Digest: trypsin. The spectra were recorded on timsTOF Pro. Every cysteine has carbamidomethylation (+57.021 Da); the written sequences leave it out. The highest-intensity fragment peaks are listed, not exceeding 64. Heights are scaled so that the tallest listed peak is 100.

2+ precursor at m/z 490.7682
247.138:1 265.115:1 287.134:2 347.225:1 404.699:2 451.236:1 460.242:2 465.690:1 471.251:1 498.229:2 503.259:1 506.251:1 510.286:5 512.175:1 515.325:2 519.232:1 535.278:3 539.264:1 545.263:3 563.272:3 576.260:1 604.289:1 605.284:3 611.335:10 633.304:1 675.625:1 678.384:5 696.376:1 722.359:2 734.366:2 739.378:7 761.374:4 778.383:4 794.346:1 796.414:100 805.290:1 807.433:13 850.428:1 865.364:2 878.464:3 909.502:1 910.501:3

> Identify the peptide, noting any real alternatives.
AIGQTYLSK (confidence 99%)

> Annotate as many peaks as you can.
m/z 247.14: y4-NH3++
m/z 265.12: internal TY
m/z 287.13: internal GQT
m/z 347.23: y3
m/z 471.25: b5
m/z 510.29: y4
m/z 611.34: y5
m/z 722.36: y6-NH3
m/z 796.41: y7
m/z 909.50: y8

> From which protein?
J domain-containing protein (PDIGIT_LOCUS9133, A0A9W4UKR7), residues 330 to 338.

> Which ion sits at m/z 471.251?
Assignment for m/z 471.251: b5, i.e. the first 5 residues (AIGQT), charge 1+.

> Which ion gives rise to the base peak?
The ion y7 gives the peak at m/z 796.414; it corresponds to the last 7 residues (GQTYLSK), charge 1+.

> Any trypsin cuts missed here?
No.